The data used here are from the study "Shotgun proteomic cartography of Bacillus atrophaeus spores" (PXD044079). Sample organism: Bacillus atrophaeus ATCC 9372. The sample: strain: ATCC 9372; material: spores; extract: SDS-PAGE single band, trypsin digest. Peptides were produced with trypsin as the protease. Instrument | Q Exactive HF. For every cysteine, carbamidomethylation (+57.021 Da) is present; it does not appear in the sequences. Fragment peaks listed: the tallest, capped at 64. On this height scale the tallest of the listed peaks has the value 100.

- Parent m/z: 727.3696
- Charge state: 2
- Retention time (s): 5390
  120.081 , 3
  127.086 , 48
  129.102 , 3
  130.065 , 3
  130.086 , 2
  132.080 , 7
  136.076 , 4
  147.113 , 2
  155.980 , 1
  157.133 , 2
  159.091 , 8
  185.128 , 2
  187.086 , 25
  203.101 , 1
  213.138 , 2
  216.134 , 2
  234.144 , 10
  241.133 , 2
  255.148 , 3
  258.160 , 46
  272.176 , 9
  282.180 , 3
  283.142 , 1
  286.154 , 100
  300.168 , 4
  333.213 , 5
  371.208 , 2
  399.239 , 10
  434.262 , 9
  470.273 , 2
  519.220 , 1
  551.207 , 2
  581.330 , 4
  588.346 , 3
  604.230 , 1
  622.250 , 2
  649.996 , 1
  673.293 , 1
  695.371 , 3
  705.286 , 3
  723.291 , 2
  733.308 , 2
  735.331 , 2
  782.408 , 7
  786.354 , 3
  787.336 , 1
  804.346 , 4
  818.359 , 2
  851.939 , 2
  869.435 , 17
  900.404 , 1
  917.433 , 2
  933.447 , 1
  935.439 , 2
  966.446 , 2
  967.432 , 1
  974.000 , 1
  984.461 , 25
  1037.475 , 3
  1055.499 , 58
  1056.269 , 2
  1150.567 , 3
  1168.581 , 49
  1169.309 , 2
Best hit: VWIADSSNFTVSK [near certain]
Formula: C66H100N16O21; Precursor mass error: -0.2 ppm; Intensity explained: 73%; Source protein: Oxalate decarboxylase (BATR1942_14555, A0ABN3ZFJ5); Position in protein: 243-255; Organism: Bacillus atrophaeus
Assignments: 120.081 = imm. F, 129.102 = y1-H2O, 130.086 = y1-NH3, 147.113 = y1, 157.133 = int(IA-CO), 159.091 = imm. W, 185.128 = int(IA), 216.134 = y2-H2O, 234.144 = y2, 258.160 = a2, 272.176 = int(WI-CO), 286.154 = b2, 300.168 = int(WI), 333.213 = y3, 371.208 = int(WIA), 399.239 = b3, 434.262 = y4, 470.273 = b4, 581.330 = y5, 695.371 = y6, 782.408 = y7, 869.435 = y8, 966.446 = y9-H2O, 967.432 = y9-NH3, 984.461 = y9, 1055.499 = y10, 1150.567 = y11-H2O, 1168.581 = y11